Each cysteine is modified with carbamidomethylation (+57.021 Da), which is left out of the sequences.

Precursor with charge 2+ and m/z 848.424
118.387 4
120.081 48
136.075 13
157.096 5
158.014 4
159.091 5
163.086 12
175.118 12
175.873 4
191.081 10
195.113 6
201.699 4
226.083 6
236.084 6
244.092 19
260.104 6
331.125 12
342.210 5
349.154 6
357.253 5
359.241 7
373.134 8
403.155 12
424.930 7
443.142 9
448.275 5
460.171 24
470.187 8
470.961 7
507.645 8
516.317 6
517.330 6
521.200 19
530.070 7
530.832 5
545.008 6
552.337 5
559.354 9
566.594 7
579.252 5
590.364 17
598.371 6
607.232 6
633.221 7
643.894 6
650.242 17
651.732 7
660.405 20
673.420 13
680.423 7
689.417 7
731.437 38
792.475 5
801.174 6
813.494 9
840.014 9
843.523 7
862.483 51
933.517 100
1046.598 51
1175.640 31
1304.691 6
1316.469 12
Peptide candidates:
#1 (carb)-FSNEEIAMATVTALR (90%)
PTMs: carbamylation on the N-terminus
Formula: C72H118N20O25S
Share of listed intensity explained: 62%
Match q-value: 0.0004
Observed mass: 1694.833 Da
Order not shown by the fragments: S2-N3, V11-T12, A13-L14
Peak identities:
120.081 imm(F)
163.086 a1
175.118 y1
191.081 b1
226.083 internal NE-18
244.092 internal NE
260.104 b2-18
331.125 internal SNE
342.210 y3-17
359.241 y3
373.134 internal NEE
521.200 b4
559.354 y5
633.221 b5-17
650.242 b5
660.405 y6
731.437 y7
862.483 y8
933.517 y9
1046.598 y10
1175.640 y11
1304.691 y12

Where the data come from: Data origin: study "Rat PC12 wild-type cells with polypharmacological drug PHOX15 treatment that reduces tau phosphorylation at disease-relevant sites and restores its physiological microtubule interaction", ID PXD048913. The sample analysed here came from Rattus norvegicus. Enzyme: trypsin. Spectra were acquired on Q Exactive.